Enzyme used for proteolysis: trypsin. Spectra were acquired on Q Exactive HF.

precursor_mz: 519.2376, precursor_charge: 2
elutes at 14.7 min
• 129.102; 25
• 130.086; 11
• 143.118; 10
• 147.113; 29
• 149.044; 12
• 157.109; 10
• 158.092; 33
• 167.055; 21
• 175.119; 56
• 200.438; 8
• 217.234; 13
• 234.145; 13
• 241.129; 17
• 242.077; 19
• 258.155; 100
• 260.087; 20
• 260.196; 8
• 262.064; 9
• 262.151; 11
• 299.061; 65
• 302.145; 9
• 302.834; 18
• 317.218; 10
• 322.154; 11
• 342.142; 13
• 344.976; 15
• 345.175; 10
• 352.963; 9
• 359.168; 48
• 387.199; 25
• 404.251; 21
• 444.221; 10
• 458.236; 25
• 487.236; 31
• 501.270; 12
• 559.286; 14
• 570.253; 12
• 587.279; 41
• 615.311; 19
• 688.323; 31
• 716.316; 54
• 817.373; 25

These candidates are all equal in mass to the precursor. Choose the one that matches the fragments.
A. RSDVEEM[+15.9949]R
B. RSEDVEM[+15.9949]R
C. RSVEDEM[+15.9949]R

The answer is RSDVEEM[+15.9949]R, option A. Matches (b and y ions) = 6 for A, 4 for B and 4 for C.

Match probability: 99%
Explained peaks:
157.109: y1-H2O+
158.092: y1-NH3+
175.119: y1+
258.155: y2-CH4SO+
322.154: y2+
342.142: b3-NH3+
359.168: b3+
387.199: y3-CH4SO+
458.236: b4+
487.236: precursor-CH4SO++
559.286: a5+
570.253: b5-NH3+
587.279: b5+
615.311: y5-CH4SO+
688.323: a6+
716.316: b6+
817.373: y7-CH4SO+